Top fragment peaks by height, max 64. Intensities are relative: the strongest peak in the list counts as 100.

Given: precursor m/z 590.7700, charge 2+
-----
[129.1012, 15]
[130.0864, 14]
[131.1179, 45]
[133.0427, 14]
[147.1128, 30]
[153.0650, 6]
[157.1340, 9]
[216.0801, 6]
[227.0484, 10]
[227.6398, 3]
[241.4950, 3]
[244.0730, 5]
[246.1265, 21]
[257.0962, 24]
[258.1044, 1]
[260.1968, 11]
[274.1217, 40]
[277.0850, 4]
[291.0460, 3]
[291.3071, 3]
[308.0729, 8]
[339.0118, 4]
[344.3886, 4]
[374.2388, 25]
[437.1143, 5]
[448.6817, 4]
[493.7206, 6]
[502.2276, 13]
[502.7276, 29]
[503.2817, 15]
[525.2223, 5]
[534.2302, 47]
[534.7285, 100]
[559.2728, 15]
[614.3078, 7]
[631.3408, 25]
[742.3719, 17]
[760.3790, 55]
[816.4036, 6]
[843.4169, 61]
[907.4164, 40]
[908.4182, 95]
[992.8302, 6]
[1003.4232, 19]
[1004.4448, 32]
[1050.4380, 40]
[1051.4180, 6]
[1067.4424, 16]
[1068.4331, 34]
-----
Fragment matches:
- y1, 147.1128
- y2, 260.1968
- y3, 374.2388
- y4, 503.2817
- y5, 631.3408
- y6, 760.3790
- y7, 907.4164
- y8, 1067.4424
- y8 2+, 534.2302
- b2, 274.1217
- y1-H2O, 129.1012
- y1-NH3, 130.0864
- y5-NH3, 614.3078
- y6-H2O, 742.3719
- y7-CH4SO, 843.4169
- y8-CH4SO 2+, 502.2276
- y8-H2O 2+, 525.2223
- a2, 246.1265
- int M[Oxidation]E, 277.0850
- int C[Carbamidomethyl]M[Oxidation], 308.0729
- int C[Carbamidomethyl]M[Oxidation]E, 437.1143
- imm(C(cam)), 133.0427
Plausible peptides:
#1 IC[Carbamidomethyl]M[Oxidation]EQENIK (99%)
Elemental formula: C47H81N13O18S2
Precursor mass error: -0.8 ppm
Intensity explained: 49%
Backbone bonds with an ion: 8 of 8
Neutral mass: 1179.525 Da
Order not fixed by the main ion series: none

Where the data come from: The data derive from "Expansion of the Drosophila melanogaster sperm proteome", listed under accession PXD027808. Source organism: Drosophila melanogaster. Sample details: strain: w1118; material: sperm from seminal vesicles; time: 7 days old; medium: cornmeal medium. Enzyme used for proteolysis: trypsin. The experiment used Q Exactive as its mass spectrometer.